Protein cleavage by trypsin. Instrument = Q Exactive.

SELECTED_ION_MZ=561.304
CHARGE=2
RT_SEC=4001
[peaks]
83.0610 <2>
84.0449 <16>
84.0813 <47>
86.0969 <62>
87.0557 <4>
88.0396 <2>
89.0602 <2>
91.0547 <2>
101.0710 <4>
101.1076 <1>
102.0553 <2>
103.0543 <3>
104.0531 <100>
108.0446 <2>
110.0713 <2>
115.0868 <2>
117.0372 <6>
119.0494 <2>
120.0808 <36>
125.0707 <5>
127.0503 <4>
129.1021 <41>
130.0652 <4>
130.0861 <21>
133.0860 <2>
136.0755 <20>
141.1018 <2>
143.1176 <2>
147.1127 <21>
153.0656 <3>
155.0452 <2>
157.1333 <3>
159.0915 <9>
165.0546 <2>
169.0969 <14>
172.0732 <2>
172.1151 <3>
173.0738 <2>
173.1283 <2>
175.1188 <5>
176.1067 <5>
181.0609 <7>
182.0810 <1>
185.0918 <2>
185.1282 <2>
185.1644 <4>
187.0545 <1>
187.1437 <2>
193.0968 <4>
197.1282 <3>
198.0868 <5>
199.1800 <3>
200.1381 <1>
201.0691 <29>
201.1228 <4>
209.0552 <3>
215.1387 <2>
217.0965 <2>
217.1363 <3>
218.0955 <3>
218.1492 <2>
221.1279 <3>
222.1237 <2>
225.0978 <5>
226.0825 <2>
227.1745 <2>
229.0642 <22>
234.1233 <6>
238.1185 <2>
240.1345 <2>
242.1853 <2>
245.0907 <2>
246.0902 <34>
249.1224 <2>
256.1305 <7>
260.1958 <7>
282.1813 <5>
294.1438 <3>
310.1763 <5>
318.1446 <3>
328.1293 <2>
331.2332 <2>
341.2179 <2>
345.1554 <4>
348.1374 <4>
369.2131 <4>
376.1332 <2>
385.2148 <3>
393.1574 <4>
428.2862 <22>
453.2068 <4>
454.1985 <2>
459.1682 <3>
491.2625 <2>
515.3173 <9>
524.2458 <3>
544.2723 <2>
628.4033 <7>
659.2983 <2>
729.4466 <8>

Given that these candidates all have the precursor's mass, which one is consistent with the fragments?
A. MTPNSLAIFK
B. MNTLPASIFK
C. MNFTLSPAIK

C fits best.

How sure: high
Annotated peaks: {"147.1127": "y1", "260.1958": "y2", "331.2332": "y3", "428.2862": "y4", "515.3173": "y5", "628.4033": "y6", "729.4466": "y7", "246.0902": "b2", "393.1574": "b3", "129.1021": "y1-H2O", "130.0861": "y1-NH3", "242.1853": "y2-H2O", "229.0642": "b2-NH3", "376.1332": "b3-NH3", "218.0955": "a2", "141.1018": "internal PA-CO", "157.1333": "internal AI-CO", "169.0969": "internal PA", "173.1283": "internal LS-CO", "185.0918": "internal SP", "185.1282": "internal AI", "187.1437": "internal TL-CO", "197.1282": "internal TL-H2O", "201.1228": "internal LS", "215.1387": "internal TL", "221.1279": "internal FT-CO", "238.1185": "internal SPA-H2O", "249.1224": "internal FT", "256.1305": "internal SPA", "282.1813": "internal PAI", "369.2131": "internal LSPA", "84.0813": "Imm-K-NH3", "86.0969": "Imm-L/I", "87.0557": "Imm-N", "101.1076": "Imm-K", "104.0531": "Imm-M", "120.0808": "Imm-F"}